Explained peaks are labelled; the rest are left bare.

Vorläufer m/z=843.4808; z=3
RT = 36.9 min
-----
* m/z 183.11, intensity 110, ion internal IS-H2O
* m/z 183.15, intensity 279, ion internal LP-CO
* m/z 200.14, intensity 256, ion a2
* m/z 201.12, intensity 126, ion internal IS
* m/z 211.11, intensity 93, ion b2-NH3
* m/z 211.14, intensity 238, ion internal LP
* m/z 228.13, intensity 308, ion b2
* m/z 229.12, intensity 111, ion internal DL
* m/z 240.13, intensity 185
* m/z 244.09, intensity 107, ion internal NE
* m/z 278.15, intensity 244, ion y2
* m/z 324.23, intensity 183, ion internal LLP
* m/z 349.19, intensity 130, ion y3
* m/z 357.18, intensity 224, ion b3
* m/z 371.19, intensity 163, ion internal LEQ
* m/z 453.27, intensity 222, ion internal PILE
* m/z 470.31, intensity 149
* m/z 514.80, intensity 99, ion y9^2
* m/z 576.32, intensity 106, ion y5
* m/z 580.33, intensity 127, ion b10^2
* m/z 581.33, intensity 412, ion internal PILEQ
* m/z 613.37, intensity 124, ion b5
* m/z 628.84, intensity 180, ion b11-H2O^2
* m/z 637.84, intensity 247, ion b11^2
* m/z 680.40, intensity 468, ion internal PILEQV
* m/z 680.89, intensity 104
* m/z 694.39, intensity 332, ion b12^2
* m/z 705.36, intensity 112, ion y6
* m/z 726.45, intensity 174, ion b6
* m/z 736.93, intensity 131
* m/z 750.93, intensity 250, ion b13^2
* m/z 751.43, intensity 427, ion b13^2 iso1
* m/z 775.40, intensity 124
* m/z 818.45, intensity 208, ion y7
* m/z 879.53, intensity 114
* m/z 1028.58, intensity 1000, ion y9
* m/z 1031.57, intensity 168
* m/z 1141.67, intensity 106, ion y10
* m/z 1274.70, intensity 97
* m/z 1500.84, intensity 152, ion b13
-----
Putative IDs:
1. INEKKISSMKDLLPILEQVAKM: 99%
Elemental formula: C112H198N28O33S2; Theoretical neutral mass: 2527.4118 Da; Error: +3.5 ppm; Peptide ends: one end was not made by the enzyme

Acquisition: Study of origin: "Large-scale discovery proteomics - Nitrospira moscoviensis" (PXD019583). Biological source: Nitrospira moscoviensis. Experimental condition: strain: M-1; genome: NZ_CP011801.1; material: cells; medium: NOB mineral salts medium with nitrite; setting: membrane bioreactor, steady state; extract: membrane protein fraction (DDM solubilised). Proteolysis: chymotrypsin. Acquisition was done on Q Exactive.